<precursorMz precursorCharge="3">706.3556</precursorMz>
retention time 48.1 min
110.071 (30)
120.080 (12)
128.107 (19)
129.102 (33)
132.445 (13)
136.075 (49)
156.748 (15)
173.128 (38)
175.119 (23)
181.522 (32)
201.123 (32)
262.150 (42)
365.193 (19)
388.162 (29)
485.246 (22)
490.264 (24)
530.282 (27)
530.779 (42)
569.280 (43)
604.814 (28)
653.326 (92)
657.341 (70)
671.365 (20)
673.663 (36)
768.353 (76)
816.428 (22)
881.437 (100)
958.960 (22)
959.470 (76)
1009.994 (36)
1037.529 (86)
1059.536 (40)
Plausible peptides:
#1 VTYSHVQHQGVLDYVESR - 0.99
Mods: none
Elemental formula: C93H141N27O30
Monoisotopic mass: 2116.0338 Da
Share of listed intensity explained: 56%
Bonds covered: 9 of 17
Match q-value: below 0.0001
Protein's organism: Toxoplasma gondii
Measured neutral mass: 2116.045 Da
Labelled peaks: 110.07: H immonium, 136.08: Y immonium, 173.13: a2+, 175.12: y1+, 201.12: b2+, 262.15: y2+, 365.19: HVQ internal, 388.16: YSH internal, 490.26: y4+, 569.28: b10++, 653.33: y5+, 768.35: y6+, 881.44: y7+, 958.96: y16++, 1037.53: y9+

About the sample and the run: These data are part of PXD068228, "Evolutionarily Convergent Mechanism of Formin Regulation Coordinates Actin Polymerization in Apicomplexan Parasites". The sample is from Toxoplasma gondii ME49. Sample conditions: strain: ME49; extract: in-gel tryptic digest. The proteins had been digested by trypsin. Source instrument: Orbitrap Eclipse.